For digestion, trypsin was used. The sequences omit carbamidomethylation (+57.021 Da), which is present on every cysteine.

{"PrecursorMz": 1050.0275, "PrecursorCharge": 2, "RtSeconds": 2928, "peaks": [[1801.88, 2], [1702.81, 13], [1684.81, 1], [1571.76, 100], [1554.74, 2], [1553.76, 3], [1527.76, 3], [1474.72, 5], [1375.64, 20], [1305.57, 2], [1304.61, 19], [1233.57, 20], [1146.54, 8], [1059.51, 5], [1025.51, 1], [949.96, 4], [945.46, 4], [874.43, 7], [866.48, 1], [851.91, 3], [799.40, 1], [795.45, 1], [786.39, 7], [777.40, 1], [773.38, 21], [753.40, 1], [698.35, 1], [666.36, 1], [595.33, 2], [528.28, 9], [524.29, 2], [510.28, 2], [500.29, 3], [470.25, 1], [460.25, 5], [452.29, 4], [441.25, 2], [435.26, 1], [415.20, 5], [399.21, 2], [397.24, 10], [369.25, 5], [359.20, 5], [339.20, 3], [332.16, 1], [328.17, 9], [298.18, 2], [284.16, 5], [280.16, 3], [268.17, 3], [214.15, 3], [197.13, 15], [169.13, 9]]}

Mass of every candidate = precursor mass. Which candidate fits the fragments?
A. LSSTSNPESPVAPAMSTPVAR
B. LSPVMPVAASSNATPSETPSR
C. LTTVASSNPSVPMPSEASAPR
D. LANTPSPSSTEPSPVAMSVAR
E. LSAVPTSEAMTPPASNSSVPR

B, LSPVMPVAASSNATPSETPSR. b and y ions matched in the spectrum: 1 for A, 22 for B, 2 for C, 0 for D and 2 for E.

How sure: 99%
Peak labels:
169.13: int. PV-CO
197.13: int. PV
268.17: int. PVA
280.16: b3-H2O
284.16: int. SPV
298.18: b3
328.17: int. PVM
339.20: int. PVAA
359.20: y3
369.25: a4
397.24: b4
399.21: int. MPVA
415.20: int. SPVM
460.25: y4
500.29: a5
510.28: b5-H2O
524.29: int. PVMPV
528.28: b5
595.33: int. PVMPVA
773.38: y7
786.39: y16++
795.45: b8
851.91: y17++
866.48: b9
874.43: y8
945.46: y9
949.96: y19++
1059.51: y10
1146.54: y11
1233.57: y12
1304.61: y13
1375.64: y14
1474.72: y15
1553.76: y16-H2O
1554.74: y16-NH3
1571.76: y16
1702.81: y17
1801.88: y18